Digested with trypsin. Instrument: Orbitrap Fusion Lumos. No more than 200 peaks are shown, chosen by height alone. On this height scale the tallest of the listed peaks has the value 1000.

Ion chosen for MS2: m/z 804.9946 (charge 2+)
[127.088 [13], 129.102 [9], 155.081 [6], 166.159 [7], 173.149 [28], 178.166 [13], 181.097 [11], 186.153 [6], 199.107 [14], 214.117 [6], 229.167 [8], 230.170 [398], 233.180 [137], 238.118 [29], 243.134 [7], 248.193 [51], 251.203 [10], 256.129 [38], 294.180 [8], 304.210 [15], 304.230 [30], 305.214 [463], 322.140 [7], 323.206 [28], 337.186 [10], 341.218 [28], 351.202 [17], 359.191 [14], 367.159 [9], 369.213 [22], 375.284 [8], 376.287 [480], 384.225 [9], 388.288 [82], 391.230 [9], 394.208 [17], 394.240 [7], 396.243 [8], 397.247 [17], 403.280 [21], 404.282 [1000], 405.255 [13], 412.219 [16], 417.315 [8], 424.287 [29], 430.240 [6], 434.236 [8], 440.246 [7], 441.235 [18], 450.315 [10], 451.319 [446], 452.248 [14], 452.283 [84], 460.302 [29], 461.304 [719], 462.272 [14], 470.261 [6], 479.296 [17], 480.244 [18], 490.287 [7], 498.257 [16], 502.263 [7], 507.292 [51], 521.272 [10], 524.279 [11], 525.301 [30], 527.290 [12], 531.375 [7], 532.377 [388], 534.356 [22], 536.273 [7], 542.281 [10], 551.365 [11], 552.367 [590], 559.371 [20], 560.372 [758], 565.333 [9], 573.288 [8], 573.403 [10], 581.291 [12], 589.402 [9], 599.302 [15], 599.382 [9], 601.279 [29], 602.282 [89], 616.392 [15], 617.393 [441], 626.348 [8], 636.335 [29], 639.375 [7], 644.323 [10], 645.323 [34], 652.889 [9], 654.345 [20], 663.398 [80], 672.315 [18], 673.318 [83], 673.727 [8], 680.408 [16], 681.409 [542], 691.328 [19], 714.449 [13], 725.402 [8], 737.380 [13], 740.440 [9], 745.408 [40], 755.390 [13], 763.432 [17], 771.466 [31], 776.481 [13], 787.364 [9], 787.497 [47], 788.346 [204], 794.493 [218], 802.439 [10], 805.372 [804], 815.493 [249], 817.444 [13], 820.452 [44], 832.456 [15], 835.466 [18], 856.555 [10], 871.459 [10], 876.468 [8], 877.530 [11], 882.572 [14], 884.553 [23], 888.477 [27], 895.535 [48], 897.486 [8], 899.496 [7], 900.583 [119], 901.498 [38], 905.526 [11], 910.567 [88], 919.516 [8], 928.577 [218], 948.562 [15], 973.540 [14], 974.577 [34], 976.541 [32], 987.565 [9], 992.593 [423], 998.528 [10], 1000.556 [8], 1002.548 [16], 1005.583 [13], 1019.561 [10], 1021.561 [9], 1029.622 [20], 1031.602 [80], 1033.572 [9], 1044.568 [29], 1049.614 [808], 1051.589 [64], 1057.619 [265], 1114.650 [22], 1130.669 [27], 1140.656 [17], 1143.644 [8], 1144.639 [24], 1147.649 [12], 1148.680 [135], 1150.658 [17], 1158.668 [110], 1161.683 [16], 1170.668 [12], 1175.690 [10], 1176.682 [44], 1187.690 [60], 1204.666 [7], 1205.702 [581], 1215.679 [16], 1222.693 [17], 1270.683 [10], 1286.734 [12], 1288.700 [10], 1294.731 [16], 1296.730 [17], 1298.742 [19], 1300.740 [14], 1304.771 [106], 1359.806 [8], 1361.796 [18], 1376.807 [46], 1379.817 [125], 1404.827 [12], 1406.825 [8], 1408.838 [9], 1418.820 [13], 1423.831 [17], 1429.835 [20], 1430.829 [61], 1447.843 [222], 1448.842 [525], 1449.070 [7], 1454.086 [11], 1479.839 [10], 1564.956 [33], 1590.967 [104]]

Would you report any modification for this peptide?
Yes. Present: a TMTpro tag on the N-terminus and a TMTpro tag on K10.

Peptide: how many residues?
Its length is 10 residues.

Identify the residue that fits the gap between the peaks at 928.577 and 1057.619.
The gap is 129.042, which matches glutamate (E), residue mass 129.043.

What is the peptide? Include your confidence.
[TMTpro]-VGVGPTIETK[TMTpro]
Estimated probability: 99%

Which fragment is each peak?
[(451.319, "y1 +K[TMTpro]"), (552.367, "y2 +T"), (681.409, "y3 +E"), (794.493, "y4 +I"), (895.535, "y5 +T"), (992.593, "y6 +P"), (1049.614, "y7 +G"), (1148.680, "y8 +V"), (1205.702, "y9 +G"), (404.282, "b1 +[TMTpro]-V"), (461.304, "b2 +G"), (560.372, "b3 +V"), (617.393, "b4 +G"), (714.449, "b5 +P"), (815.493, "b6 +T"), (928.577, "b7 +I"), (1057.619, "b8 +E"), (1158.668, "b9 +T"), (534.356, "y2-18"), (663.398, "y3-18"), (776.481, "y4-18"), (877.530, "y5-18"), (974.577, "y6-18"), (1031.602, "y7-18"), (1130.669, "y8-18"), (1187.690, "y9-18"), (599.382, "b4-18"), (910.567, "b7-18"), (1140.656, "b9-18"), (376.287, "a1"), (532.377, "a3"), (589.402, "a4"), (787.497, "a6"), (900.583, "a7"), (1029.622, "a8"), (155.081, "internal-GP"), (181.097, "internal-PT-18"), (199.107, "internal-PT"), (214.117, "internal-GVG"), (238.118, "internal-GPT-18"), (243.134, "internal-IE"), (256.129, "internal-GPT"), (369.213, "internal-GPTI"), (441.235, "internal-PTIE"), (542.281, "internal-PTIET"), (305.214, "intact tag")]

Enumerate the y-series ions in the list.
y1, y2, y3, y4, y5, y6, y7, y8 and y9.

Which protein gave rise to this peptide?
Titin (Ttn, A2ASS6), residues 19869 to 19878.